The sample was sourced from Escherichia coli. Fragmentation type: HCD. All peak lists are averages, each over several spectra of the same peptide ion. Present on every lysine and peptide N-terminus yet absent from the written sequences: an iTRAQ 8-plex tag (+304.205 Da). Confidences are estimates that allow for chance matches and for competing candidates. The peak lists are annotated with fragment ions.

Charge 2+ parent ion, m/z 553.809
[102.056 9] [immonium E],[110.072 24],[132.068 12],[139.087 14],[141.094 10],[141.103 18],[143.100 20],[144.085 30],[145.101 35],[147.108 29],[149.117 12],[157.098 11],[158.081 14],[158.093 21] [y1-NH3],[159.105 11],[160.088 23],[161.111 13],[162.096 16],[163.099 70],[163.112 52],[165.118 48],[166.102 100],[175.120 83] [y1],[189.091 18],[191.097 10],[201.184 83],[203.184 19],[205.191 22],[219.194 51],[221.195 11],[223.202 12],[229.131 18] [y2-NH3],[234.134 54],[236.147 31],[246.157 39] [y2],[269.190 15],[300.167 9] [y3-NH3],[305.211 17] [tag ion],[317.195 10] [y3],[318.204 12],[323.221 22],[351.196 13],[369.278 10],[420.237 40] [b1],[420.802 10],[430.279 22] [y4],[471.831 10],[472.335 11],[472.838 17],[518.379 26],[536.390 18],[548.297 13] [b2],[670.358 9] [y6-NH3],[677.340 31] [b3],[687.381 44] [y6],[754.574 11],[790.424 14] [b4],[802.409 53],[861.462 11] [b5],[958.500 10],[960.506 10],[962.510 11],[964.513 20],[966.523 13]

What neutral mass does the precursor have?
1105.603 Da, i.e. (m/z − 1.00728) × 2.

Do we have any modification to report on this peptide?
Modifications to report: none.

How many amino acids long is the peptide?
It contains 7 residues.

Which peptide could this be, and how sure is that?
DQELAAR
Match confidence: firm

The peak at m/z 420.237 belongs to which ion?
At m/z 420.237: b1, corresponding to the first residue (D), charge 1+.

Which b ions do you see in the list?
b1, b2, b3, b4 and b5.